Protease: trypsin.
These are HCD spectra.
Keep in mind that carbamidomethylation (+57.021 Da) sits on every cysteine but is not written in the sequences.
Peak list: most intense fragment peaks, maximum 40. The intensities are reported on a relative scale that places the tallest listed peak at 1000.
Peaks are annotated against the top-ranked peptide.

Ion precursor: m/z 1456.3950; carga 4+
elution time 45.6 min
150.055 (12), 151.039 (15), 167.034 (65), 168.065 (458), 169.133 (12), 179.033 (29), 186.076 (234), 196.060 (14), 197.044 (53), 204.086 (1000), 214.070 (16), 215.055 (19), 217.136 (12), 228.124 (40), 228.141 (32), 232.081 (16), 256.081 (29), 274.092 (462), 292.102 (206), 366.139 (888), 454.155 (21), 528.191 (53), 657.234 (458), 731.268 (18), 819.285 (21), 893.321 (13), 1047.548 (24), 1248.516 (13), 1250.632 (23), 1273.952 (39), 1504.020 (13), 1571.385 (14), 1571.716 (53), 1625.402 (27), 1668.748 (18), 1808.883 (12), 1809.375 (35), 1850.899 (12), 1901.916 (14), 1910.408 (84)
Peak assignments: nothing assigned
Best hit: no confident match
Observed mass: 5821.551 Da